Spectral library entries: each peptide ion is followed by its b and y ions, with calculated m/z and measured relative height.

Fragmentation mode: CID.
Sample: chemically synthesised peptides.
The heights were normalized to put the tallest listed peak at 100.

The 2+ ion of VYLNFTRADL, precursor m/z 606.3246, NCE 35
> 247.129 | 7 = y2
> 263.139 | 38 = b2
> 318.166 | 5 = y3
> 376.223 | 14 = b3
> 447.745 | 5 = b7++
> 474.267 | 16 = y4
> 475.259 | 19 = y8++
> 483.264 | 3 = b8++
> 490.266 | 9 = b4
> 540.777 | 100 = b9++
> 556.790 | 8 = y9++
> 575.315 | 36 = y5
> 637.334 | 11 = b5
> 722.383 | 25 = y6
> 738.382 | 3 = b6
> 836.426 | 48 = y7
> 894.483 | 17 = b7
> 949.510 | 59 = y8
> 965.520 | 15 = b8
> 1080.547 | 8 = b9
> 1112.573 | 2 = y9

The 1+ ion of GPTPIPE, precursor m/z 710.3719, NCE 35
> 245.113 | 59 = y2
> 256.129 | 3 = b3
> 353.182 | 2 = b4
> 455.250 | 76 = y4
> 466.266 | 100 = b5
> 556.298 | 7 = y5
> 563.319 | 4 = b6

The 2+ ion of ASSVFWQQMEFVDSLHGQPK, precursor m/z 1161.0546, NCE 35
> 372.224 | 2 = y3
> 429.246 | 25 = y4
> 492.245 | 4 = b5
> 564.296 | 1 = y10++
> 566.305 | 24 = y5
> 678.325 | 8 = b6
> 679.389 | 8 = y6
> 758.367 | 8 = y13++
> 766.421 | 81 = y7
> 806.383 | 14 = b7
> 822.396 | 4 = y14++
> 881.448 | 100 = y8
> 915.436 | 33 = y15++
> 934.442 | 14 = b8
> 946.935 | 2 = b16++
> 975.446 | 2 = b17++
> 980.516 | 66 = y9
> 988.970 | 37 = y16++
> 1038.504 | 9 = y17++
> 1039.475 | 7 = b18++
> 1065.482 | 18 = b9
> 1082.020 | 20 = y18++
> 1088.002 | 5 = b19++
> 1125.536 | 5 = y19++
> 1127.584 | 97 = y10
> 1194.525 | 17 = b10
> 1256.627 | 81 = y11
> 1341.593 | 17 = b11
> 1387.667 | 87 = y12
> 1440.662 | 23 = b12
> 1515.726 | 73 = y13
> 1555.689 | 21 = b13
> 1642.721 | 3 = b14
> 1643.785 | 59 = y14
> 1755.805 | 6 = b15
> 1829.864 | 38 = y15
> 1892.864 | 45 = b16
> 1949.885 | 12 = b17
> 1976.932 | 13 = y16

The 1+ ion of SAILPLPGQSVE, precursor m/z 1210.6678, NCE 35
> 595.381 | 3 = b6
> 616.294 | 100 = y6
> 729.378 | 2 = y7
> 826.430 | 80 = y8
> 877.514 | 13 = b9
> 939.515 | 38 = y9
> 964.546 | 8 = b10
> 1052.599 | 4 = y10
> 1063.615 | 25 = b11

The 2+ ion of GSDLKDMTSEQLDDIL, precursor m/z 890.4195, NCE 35
> 360.213 | 2 = y3
> 373.172 | 5 = b4
> 475.240 | 3 = y4
> 501.267 | 5 = b5
> 532.732 | 1 = b10++
> 588.324 | 8 = y5
> 596.761 | 2 = b11++
> 616.294 | 6 = b6
> 653.303 | 6 = b12++
> 704.337 | 4 = y12++
> 710.817 | 10 = b13++
> 716.383 | 17 = y6
> 747.334 | 24 = b7
> 760.879 | 11 = y13++
> 768.330 | 74 = b14++
> 818.393 | 5 = y14++
> 824.872 | 100 = b15++
> 845.425 | 11 = y7
> 848.382 | 36 = b8
> 861.909 | 8 = y15++
> 932.457 | 10 = y8
> 935.414 | 15 = b9
> 1033.505 | 11 = y9
> 1064.456 | 32 = b10
> 1164.545 | 4 = y10
> 1192.515 | 27 = b11
> 1279.572 | 5 = y11
> 1305.599 | 22 = b12
> 1407.667 | 7 = y12
> 1420.626 | 10 = b13
> 1520.751 | 5 = y13
> 1535.653 | 10 = b14

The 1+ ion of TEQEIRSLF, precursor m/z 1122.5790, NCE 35
> 359.156 | 2 = b3
> 488.199 | 18 = b4
> 522.303 | 8 = y4
> 601.283 | 7 = b5
> 635.388 | 100 = y5
> 757.384 | 34 = b6
> 764.430 | 7 = y6
> 844.416 | 21 = b7
> 892.489 | 82 = y7
> 957.500 | 54 = b8
> 1021.531 | 4 = y8

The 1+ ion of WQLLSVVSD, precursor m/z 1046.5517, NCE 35
> 315.145 | 7 = b2
> 428.229 | 10 = b3
> 506.246 | 6 = y5
> 541.313 | 25 = b4
> 619.330 | 16 = y6
> 628.345 | 20 = b5
> 727.414 | 100 = b6
> 732.414 | 20 = y7
> 826.482 | 94 = b7
> 860.472 | 4 = y8
> 913.514 | 26 = b8